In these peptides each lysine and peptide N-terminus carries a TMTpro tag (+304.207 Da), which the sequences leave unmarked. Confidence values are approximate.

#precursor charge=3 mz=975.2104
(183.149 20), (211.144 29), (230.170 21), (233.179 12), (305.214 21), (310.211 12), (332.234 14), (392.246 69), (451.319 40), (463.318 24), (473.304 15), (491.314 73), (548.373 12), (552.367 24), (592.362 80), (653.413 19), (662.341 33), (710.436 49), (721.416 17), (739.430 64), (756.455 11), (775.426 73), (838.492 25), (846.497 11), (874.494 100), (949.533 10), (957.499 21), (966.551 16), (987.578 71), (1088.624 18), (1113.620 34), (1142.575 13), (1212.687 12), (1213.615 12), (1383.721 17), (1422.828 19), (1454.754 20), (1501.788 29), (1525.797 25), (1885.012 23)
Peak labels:
| m/z | ion |
|---|---|
| 451.32 | y1 |
| 552.37 | y2 |
| 653.41 | y3 |
| 710.44 | y4 |
| 838.49 | y5 |
| 966.55 | y6 |
| 1113.62 | y7 |
| 1212.69 | y8 |
| 1422.83 | y10 |
| 662.34 | b3 |
| 775.43 | b4 |
| 874.49 | b5 |
| 987.58 | b6 |
| 1088.62 | b7 |
| 1501.79 | b11 |
| 949.53 | y6-NH3 |
| 846.50 | a5 |
| 183.15 | int PI-CO |
| 211.14 | int PI |
| 310.21 | int PIV |
| 305.21 | tag ion |
Match: NENLVITGNNQPIVFQQGTTK - 0.99
Mods: only the fixed ones | Calculated mass: 2922.6060 Da | Mass error: +1.1 ppm | Share of listed intensity explained: 55% | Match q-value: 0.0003 | Precursor neutral mass: 2922.609 Da

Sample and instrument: This sample is of Mus musculus origin. Conditions of this sample: strain: C57BL/6J; genotype: wild type; mixed in run: ages 6, 15, 24 and 30 months. Proteolysis: trypsin. Data were collected on Orbitrap Fusion Lumos.